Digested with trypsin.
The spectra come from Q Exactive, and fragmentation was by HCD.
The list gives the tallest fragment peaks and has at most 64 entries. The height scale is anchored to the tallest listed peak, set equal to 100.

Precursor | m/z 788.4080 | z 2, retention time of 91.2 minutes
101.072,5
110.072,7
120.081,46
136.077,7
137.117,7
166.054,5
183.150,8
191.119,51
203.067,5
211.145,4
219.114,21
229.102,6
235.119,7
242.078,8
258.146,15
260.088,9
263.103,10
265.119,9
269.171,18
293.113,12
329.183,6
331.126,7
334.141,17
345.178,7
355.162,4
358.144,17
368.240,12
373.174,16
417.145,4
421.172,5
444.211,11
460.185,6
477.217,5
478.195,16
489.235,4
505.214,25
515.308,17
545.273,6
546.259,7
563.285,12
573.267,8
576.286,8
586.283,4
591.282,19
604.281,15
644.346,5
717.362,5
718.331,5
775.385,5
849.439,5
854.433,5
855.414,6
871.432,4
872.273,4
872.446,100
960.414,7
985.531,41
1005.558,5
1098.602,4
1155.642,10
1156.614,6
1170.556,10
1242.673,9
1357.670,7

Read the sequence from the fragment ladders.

Given a precursor m/z of 788.4080 and a charge of 2+, the neutral mass equals 1574.801 Da.

The y-ion series, read from the C-terminus, with a start of 19.018 (water plus a proton):
y2 269.171: +250.153 = possibly H + L/I (order not shown)
y3 368.240: +99.069 = V
y4 515.308: +147.068 = F
y5 644.346: +129.038 = E
y6 775.385: +131.039 = M
y7 872.446: +97.061 = P
y8 985.531: +113.085 = L/I
y9 1098.602: +113.071 = L/I
y10 1155.642: +57.040 = G
y11 1242.673: +87.031 = S
Difference between MH+ and the last y ion: 333.14 = possibly F + W (order not shown)

b ions in order from the N-terminus, measured from a proton (1.007):
b2 219.114: +218.107 = possibly A + F (order not shown)
b3 334.141: +115.027 = D
b4 421.172: +87.031 = S
b5 478.195: +57.023 = G
b6 591.282: +113.087 = L/I

These singly charged ions give only part of the sequence: [218.107 Da]DSGLLPMEFV[250.153 Da]. Any L could be I.

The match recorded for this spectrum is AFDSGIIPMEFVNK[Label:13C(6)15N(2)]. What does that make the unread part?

218.107: AF, 218.106 by calculation
250.153: NK[Label:13C(6)15N(2)], 250.152 by calculation
Whole peptide: calculated 1574.789 Da, measured 1574.801.

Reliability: very high
Assigned peaks:
F immonium	120.081
y1-H2O	137.117
int IP-CO	183.150
a2	191.119
int DS	203.067
int IP	211.145
b2	219.114
int PM	229.102
int DSG-H2O	242.078
int SGI	258.146
int DSG	260.088
int FD	263.103
y2	269.171
b3	334.141
int PME	358.144
y3	368.240
int DSGI	373.174
b4	421.172
b5-H2O	460.185
b5	478.195
int PMEF	505.214
y4	515.308
a6	563.285
b6-H2O	573.267
b6	591.282
int PMEFV	604.281
y5	644.346
y6	775.385
y7-H2O	854.433
y7-NH3	855.414
y7	872.446
y8	985.531
y9	1098.602
y10	1155.642
y11	1242.673